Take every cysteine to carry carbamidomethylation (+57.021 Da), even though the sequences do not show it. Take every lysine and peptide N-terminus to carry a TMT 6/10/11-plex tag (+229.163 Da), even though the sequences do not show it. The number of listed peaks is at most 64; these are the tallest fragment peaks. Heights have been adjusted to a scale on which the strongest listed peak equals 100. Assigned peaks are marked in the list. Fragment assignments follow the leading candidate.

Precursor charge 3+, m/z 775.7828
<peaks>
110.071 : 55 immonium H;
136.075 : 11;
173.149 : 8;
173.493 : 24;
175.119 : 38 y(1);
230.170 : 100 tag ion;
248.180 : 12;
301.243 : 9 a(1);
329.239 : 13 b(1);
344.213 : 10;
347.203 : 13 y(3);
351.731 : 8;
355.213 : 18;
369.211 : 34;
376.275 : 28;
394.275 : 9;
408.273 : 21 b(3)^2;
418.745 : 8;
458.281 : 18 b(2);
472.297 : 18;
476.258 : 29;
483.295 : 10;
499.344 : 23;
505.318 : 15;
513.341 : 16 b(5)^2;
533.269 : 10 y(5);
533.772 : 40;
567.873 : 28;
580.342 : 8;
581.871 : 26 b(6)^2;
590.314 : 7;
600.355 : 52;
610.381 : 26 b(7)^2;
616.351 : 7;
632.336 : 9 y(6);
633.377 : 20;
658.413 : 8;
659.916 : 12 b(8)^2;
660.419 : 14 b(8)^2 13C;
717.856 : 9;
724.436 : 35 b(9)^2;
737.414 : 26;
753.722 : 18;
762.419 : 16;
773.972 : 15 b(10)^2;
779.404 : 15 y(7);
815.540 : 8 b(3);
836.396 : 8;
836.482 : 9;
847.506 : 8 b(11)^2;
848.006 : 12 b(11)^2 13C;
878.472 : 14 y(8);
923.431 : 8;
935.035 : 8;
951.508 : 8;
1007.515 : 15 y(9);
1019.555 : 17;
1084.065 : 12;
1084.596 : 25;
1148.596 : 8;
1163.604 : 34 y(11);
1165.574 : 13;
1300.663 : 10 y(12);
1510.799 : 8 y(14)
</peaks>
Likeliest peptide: VEKPLHGVEVFVGETAR
Certainty: very strong
Alternative assignments: n/a
Modified residues: only the fixed ones
Chemical formula: C100[13C]8H175N25[15N]2O29
Calculated monoisotopic mass: 2324.3258 Da
Mass error: +0.3 ppm
Intensity explained: 47%
Backbone bonds with an ion: 13 of 16

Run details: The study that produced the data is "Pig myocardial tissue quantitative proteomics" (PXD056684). Taxonomy: Sus scrofa domesticus. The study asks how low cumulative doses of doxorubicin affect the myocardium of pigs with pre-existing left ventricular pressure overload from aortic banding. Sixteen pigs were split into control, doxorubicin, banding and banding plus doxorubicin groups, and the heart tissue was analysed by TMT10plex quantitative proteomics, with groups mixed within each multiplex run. Sample details: strain: Large White; material: myocardial tissue. Digestion protease: trypsin. Run on Orbitrap Fusion, fragmented with HCD.